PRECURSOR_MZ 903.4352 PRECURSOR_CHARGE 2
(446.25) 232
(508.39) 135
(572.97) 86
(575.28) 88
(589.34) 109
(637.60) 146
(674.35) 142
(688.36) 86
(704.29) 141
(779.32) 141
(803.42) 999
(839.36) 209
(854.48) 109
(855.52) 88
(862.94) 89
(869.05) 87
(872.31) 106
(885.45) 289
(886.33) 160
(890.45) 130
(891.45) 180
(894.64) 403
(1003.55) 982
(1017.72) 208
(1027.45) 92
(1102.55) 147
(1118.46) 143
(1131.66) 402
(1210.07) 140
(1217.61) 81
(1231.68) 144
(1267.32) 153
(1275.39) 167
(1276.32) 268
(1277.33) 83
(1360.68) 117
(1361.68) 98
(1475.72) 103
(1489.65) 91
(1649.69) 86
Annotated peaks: 446.25: y4+; 575.28: y5+ +E; 704.29: y6+ +E; 890.45: y8+ +GE; 1003.55: y9+ +L; 1118.46: y10+ +D; 1217.61: y11+ +V; 1361.68: y13+ +GS; 1475.72: y14+ +N; 589.34: b4+; 688.36: b5+ +V; 803.42: b6+ +D; 1102.55: b9+ +LGE; 1231.68: b10+ +E; 1360.68: b11+ +E; 1489.65: b12+ +E; 872.31: y8-H2O+; 894.64: precursor-H2O++
Possible identities:
#1 (tmt)-TNGSVDLGEEEEAAR 0.99
Modified residues: a TMT 6/10/11-plex tag on the N-terminus
Elemental formula: C70[13C]4H121N20[15N]O31
Error: -4.6 ppm
Explained intensity: 55%
Cleavages seen: 10 of 14
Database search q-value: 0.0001
From protein: 55 kDa erythrocyte membrane protein (Mpp1, Q6F6B2)
Taxon: Rattus norvegicus

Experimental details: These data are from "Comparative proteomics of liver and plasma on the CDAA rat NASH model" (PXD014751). Species sampled: Rattus norvegicus. Conditions of this sample: strain: Han Wistar (RjHan:WI); time: 12 weeks on diet; diet: CDAA and CSAA animals mixed in one TMT plex. The peptides result from digestion with trypsin. Fragment spectra were generated by CID and measured on Orbitrap Fusion Lumos. Fragments were measured at unit resolution, so match them within 0.5 m/z.